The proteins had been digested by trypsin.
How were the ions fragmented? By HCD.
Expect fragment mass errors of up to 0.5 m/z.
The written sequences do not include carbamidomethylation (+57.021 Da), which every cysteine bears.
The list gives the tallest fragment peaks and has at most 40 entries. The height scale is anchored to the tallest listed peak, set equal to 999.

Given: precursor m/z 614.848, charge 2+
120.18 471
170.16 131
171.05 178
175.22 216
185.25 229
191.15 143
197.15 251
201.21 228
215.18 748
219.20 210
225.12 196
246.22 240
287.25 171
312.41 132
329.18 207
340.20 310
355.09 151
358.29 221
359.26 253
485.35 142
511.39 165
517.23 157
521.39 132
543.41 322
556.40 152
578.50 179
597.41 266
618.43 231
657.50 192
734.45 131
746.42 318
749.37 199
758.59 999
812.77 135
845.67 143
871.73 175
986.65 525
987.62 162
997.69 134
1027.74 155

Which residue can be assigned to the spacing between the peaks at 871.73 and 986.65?
Gap of 114.92 observed, consistent with residue mass 115.03 for aspartate (D).

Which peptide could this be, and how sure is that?
EIDITNALIAR (0.99)

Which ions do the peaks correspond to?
{"y1+": 175.22, "a2+": 215.18, "b2-H2O+": 225.12, "y2+": 246.22, "b3-H2O+": 340.20, "b3+": 358.29, "y3+": 359.26, "y5+": 543.41, "y6+": 657.50, "y7+": 758.59, "y8+": 871.73, "y9+": 986.65, "y9+ iso1": 987.62}

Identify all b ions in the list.
b3.